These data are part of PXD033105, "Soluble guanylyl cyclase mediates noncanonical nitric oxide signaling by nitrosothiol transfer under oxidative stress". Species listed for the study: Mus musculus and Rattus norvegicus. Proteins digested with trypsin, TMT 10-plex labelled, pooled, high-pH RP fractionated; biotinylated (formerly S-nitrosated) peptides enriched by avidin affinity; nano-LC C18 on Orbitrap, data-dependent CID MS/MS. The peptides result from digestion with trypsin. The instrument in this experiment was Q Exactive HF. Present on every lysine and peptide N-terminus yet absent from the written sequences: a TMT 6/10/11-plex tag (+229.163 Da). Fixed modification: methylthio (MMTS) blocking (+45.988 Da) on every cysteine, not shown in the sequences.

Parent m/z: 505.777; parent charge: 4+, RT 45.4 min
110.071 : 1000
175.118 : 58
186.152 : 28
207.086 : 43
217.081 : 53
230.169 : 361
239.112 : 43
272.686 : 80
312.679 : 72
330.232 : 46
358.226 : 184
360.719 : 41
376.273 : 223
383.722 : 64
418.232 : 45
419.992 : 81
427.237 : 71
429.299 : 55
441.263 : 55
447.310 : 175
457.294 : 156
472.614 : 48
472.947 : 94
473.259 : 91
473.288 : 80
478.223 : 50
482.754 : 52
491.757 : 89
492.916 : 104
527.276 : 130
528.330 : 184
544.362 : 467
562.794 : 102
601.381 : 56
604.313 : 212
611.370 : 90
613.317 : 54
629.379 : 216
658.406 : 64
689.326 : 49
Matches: {"QVATHSEAATHNPAK": "99%"}
Modified residues: only the fixed ones
Share of listed intensity explained: 85%
Backbone bonds with an ion: 14 of 14
From protein: Xin actin-binding repeat-containing protein 2 (Xirp2, Q71LX6)
Protein positions: 2836-2850
Organism: Rattus norvegicus
Measured neutral mass: 2019.079 Da
Residues whose order the peaks leave open: none
Ions assigned:
mz,ion
110.071,imm H
217.081,internal SE
230.169,tag ion
239.112,internal TH
272.686,y3++
330.232,a1
358.226,b1
376.273,y1
383.722,b5++
418.232,b6-H2O++
427.237,b6++
429.299,a2
447.310,y2
457.294,b2
482.754,b7-H2O++
491.757,b7++
492.916,b12+++
527.276,b8++
528.330,b3
544.362,y3
562.794,b9++
601.381,a4
604.313,b10-H2O++
611.370,b4-H2O
613.317,b10++
629.379,b4
658.406,y4